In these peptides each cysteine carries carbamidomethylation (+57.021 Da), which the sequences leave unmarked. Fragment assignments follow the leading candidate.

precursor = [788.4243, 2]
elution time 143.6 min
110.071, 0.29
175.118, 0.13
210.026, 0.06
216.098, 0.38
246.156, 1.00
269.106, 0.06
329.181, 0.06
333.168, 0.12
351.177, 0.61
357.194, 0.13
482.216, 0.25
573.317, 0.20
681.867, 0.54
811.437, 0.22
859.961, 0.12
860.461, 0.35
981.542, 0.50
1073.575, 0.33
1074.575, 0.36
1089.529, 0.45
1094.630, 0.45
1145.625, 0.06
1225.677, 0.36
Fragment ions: y1 +R at 175.118 | y2 +A at 246.156 | y7 at 811.437 | y9 +GL at 981.542 | y10 +L at 1094.630 | y11 +M at 1225.677 | y12++ +H at 681.867 | b3 +NVH at 351.177 | b4 +M at 482.216 | b3-H2O at 333.168 | int(HM) at 269.106 | imm. H at 110.071
Proposed sequence: NVHMLGLHSILDAR
Confidence: almost certain
Could also be: nothing close
Modifications: none | Mass error: -0.7 ppm | Bond coverage: 7 of 13 | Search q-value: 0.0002 | From protein: Mannosyltransferase (PP_1780, Q88LZ6) | Position in protein: 1035-1048 | Protein's organism: Pseudomonas putida | Residues the ladder does not order: N1-V2, G6-L7, H8-D12

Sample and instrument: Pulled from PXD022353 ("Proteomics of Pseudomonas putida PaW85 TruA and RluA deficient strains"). The sample was sourced from Pseudomonas putida KT2440. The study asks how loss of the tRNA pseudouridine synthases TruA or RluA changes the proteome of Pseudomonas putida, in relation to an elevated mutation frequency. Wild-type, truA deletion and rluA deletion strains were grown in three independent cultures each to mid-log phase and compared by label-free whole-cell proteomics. Conditions of this sample: strain: PaW85 (KT2440 isogenic); material: whole cells; genotype: rluA deletion; medium: M9 glucose + casamino acids; time: mid-log phase. Proteins were subjected to digestion with trypsin. Acquired on LTQ Orbitrap XL.